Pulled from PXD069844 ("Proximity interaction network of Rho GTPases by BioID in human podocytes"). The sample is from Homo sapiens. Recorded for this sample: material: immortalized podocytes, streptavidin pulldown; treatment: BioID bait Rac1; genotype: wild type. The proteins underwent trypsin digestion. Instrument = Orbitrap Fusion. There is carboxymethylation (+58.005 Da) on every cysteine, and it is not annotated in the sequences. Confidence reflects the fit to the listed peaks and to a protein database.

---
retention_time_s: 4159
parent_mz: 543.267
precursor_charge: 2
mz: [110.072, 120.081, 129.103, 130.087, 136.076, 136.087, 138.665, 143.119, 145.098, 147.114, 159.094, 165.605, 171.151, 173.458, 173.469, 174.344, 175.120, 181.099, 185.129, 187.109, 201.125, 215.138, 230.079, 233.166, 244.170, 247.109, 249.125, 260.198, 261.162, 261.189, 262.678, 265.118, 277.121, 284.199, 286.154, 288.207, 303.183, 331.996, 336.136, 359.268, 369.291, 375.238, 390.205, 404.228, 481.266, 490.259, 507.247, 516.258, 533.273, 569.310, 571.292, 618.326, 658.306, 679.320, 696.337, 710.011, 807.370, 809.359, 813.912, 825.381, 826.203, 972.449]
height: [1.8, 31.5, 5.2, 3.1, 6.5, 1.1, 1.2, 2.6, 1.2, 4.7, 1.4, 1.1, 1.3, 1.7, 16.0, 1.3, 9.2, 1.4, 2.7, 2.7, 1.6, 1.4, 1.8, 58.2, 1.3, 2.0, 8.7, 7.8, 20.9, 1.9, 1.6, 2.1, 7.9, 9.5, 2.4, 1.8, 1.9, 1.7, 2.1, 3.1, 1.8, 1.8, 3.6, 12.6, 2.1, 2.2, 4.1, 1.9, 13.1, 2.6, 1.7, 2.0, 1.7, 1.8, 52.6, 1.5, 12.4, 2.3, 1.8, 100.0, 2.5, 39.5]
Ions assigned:
- y6, 825.38
- a2, 233.17
- y5, 696.34
- y7, 972.45
- imm(F), 120.08
- b2, 261.16
- y4, 533.27
- y3, 404.23
- y6-H2O, 807.37
- y1, 175.12
- internal FE-CO, 249.13
- internal FE, 277.12
- imm(Y), 136.08
- b3, 390.21
- y2-NH3, 286.15
- y2, 303.18
ID: IFEYETQR
Estimated confidence: 99%
Formula: C49H72N12O16 | Calculated monoisotopic mass: 1084.5189 Da | Backbone bonds with an ion: 7 of 7 | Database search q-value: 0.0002 | From protein: Emerin (EMD, P50402) | Observed mass: 1084.519 Da